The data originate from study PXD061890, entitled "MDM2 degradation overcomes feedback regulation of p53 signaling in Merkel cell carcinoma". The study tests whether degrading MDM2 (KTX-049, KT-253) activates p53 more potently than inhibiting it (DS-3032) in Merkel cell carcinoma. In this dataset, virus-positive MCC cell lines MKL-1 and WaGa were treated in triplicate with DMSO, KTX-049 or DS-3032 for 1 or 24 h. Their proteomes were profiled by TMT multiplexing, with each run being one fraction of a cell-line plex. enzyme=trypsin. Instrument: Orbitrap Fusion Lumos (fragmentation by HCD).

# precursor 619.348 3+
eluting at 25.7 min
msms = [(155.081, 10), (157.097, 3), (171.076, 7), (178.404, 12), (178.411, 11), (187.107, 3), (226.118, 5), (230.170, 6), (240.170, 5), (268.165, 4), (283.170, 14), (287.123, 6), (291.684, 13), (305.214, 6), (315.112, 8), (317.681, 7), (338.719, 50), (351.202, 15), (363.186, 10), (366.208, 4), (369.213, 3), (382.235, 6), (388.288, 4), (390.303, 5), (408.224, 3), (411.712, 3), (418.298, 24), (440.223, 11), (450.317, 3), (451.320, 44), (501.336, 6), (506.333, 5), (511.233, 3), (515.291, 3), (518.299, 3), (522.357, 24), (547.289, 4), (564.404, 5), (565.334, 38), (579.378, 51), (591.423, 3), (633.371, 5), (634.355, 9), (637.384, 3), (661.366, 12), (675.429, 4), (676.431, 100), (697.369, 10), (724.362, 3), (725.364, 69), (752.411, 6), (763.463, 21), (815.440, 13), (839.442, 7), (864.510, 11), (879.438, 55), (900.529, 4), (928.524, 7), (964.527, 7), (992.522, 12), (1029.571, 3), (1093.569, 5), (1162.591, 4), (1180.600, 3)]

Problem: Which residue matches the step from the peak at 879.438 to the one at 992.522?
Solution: A gap of 113.084 fits leucine or isoleucine (L/I), residue mass 113.084.

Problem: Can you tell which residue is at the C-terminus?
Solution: Lysine, written K.

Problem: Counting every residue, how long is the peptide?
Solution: 12 residues.

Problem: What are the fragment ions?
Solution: 451.320 -> y1; 522.357 -> y2; 579.378 -> y3; 676.431 -> y4; 338.719 -> y4++; 763.463 -> y5; 382.235 -> y5++; 864.510 -> y6; 418.298 -> b1; 565.334 -> b2; 725.364 -> b3; 879.438 -> b5; 992.522 -> b6; 1093.569 -> b7; 1180.600 -> b8; 501.336 -> b2-CH4SO; 661.366 -> b3-CH4SO; 815.440 -> b5-CH4SO; 928.524 -> b6-CH4SO; 1029.571 -> b7-CH4SO; 1162.591 -> b8-H2O; 390.303 -> a1; 697.369 -> a3; 964.527 -> a6; 155.081 -> int. PG; 226.118 -> int. PGA; 268.165 -> int. PGL; 315.112 -> int. C[Carbamidomethyl]PG; 369.213 -> int. PGLT; 305.214 -> tag ion

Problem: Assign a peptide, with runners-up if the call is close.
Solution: [TMTpro]-IM[Oxidation]C[Carbamidomethyl]PGLTSPGAK[TMTpro]
Probability correct: 0.99

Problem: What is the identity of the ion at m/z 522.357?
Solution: Ion y2 is the peak at m/z 522.357: the last 2 residues (AK), charge 1+.

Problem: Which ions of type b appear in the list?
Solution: b1, b2, b3, b5, b6, b7 and b8.